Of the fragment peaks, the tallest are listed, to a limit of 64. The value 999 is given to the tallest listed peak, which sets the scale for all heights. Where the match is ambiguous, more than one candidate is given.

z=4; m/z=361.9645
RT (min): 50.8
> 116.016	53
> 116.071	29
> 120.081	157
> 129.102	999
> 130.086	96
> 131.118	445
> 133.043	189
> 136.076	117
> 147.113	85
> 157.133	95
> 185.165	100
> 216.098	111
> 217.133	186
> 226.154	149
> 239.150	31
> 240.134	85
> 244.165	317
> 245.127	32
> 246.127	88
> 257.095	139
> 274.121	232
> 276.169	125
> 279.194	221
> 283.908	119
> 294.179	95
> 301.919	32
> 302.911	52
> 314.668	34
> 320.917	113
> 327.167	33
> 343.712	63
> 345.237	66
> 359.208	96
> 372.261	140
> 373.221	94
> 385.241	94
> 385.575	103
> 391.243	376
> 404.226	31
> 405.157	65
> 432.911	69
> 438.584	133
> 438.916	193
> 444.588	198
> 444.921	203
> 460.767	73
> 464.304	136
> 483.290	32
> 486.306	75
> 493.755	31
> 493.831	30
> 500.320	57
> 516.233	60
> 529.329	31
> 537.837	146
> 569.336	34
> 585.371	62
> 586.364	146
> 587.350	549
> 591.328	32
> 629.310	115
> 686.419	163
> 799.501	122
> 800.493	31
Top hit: LC(cam)PFKLVSQKPK, confident, 99%
PTMs: carbamidomethylation on C2; Calculated monoisotopic mass: 1443.8272 Da; Intensity explained: 68%; From protein: Glucosidase 2 subunit beta (PRKCSH, P14314); Residues: 427-438
Explained peaks:
* 129.102 = y1-H2O
* 587.350 = y5
* 391.243 = y10^3+
* 244.165 = y2
* 274.121 = b2
* 444.921 = y11^3+ isotope
* 444.588 = y11^3+
* 133.043 = imm. C(cam)
* 217.133 = internal PF-CO
* 686.419 = y6
* 120.081 = imm. F
* 226.154 = y2-H2O
* 586.364 = y10^2+
* 537.837 = y9^2+
* 372.261 = y3
* 464.304 = y8^2+
* 276.169 = internal FK
* 799.501 = y7
* 629.310 = b5-NH3
* 216.098 = internal SQ
* 130.086 = y1-NH3
* 294.179 = y5^2+
* 373.221 = internal PFK
* 246.127 = a2
* 147.113 = y1
* 486.306 = internal PFKL
* 405.157 = internal C(cam)PF
* 343.712 = y6^2+
* 585.371 = internal PFKLV
* 500.320 = y4
* 569.336 = y5-H2O
* 314.668 = b5-H2O^2+
* 245.127 = internal PF
* 483.290 = y4-NH3
* 529.329 = y9-NH3^2+

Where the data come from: The sample under study is from Homo sapiens. Conditions of this sample: clinical group: acute myeloid leukemia; method: Q Exactive LC-MS/MS. The digesting enzyme was trypsin. The experiment used HCD for fragmentation.